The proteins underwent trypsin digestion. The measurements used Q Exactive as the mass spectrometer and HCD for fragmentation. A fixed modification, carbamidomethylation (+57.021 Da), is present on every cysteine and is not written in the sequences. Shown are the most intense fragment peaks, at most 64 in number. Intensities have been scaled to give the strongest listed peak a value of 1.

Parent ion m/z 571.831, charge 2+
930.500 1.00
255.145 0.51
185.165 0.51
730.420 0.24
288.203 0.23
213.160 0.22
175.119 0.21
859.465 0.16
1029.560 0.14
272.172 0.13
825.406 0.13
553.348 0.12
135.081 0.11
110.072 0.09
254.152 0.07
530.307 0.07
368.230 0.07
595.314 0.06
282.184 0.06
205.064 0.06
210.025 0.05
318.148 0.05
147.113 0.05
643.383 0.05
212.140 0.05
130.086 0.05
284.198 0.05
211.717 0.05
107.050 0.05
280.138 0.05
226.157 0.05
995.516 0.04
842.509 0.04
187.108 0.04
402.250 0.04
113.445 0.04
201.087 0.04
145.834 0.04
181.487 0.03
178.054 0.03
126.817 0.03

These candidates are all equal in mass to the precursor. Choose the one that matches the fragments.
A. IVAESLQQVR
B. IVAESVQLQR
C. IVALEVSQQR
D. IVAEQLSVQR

IVAESLQQVR (A).

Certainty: 0.99
Peak labels: {"175.119": "y1", "185.165": "a2", "201.087": "int AE", "213.160": "b2", "284.198": "b3", "402.250": "y3", "530.307": "y4", "643.383": "y5", "730.420": "y6", "859.465": "y7", "930.500": "y8", "1029.560": "y9"}